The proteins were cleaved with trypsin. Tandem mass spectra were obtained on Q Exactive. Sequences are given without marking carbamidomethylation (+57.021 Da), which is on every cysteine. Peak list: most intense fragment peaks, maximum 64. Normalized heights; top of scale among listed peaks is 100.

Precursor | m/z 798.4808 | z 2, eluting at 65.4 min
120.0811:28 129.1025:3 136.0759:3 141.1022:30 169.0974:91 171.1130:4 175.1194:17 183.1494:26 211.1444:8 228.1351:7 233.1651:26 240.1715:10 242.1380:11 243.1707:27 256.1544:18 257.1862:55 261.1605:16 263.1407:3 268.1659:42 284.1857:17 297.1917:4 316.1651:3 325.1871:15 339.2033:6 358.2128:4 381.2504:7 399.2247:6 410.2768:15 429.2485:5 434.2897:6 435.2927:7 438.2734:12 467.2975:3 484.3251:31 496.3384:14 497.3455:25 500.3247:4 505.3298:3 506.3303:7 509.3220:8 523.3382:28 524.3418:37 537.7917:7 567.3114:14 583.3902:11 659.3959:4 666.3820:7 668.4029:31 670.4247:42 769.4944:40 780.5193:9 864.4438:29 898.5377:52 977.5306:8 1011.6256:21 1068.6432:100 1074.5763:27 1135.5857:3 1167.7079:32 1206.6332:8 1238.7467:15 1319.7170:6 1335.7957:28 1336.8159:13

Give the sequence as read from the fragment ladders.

From precursor m/z 798.4808 and charge 2+, the neutral mass comes to 1594.947 Da.

y series (read from the C-terminus; start 19.018, water plus a proton):
y1 175.1194: +156.1016 = R
y(n) 484.3251: +309.2057 = unidentified residues
y(n) 583.3902: +99.0651 = V
y(n) 670.4247: +87.0345 = S
y(n) 769.4944: +99.0697 = V
y(n) 898.5377: +129.0433 = E
y(n) 1011.6256: +113.0879 = L/I
y(n) 1068.6432: +57.0176 = G
y(n) 1167.7079: +99.0647 = V
y(n) 1238.7467: +71.0388 = A
y(n) 1335.7957: +97.0490 = P
Last y ion to MH+: 260.16 = maybe F + L/I; order not shown

In the b series, reading runs from the N-terminus and begins at a proton (1.007):
b2 261.1605: +260.1532 = maybe F + L/I; order not shown
b3 358.2128: +97.0523 = P
b4 429.2485: +71.0357 = A

What the steps support is [260.1532]PAVGLEVSV[309.2057]R; they leave the rest open. L is written for L/I.

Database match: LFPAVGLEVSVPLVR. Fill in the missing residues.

260.1532: LF, 260.152 by calculation
309.2057: PLV, 309.205 by calculation
Total: 1594.945 Da calculated, 1594.947 Da from the precursor.

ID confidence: secure, 99%
Annotated peaks: 175.12 (y1 +R); 484.33 (y4 +PLV); 583.39 (y5 +V); 670.42 (y6 +S); 769.49 (y7 +V); 898.54 (y8 +E); 1011.63 (y9 +L); 1068.64 (y10 +G); 1167.71 (y11 +V); 1238.75 (y12 +A); 1335.80 (y13 +P); 668.40 (y13²⁺); 261.16 (b2 +LF); 358.21 (b3 +P); 429.25 (b4 +A); 467.30 (y4-NH3); 659.40 (y13-H2O²⁺); 233.17 (a2); 141.10 (int PA-CO); 169.10 (int PA); 171.11 (int AV); 183.15 (int PL-CO); 211.14 (int PL); 268.17 (int PAV); 316.17 (int FPA); 325.19 (int PAVG); 399.22 (int VGLE); 438.27 (int PAVGL); 567.31 (int PAVGLE); 120.08 (imm(F))
Likely co-fragmented peptide: GGLMDLGLHLGAALPIGSTETLTR, 3+, precursor 798.44. Ions: 228.14 (b3); 864.44 (y8); 977.53 (y9); 1074.58 (y10); 1206.63 (b13); 1319.72 (b14)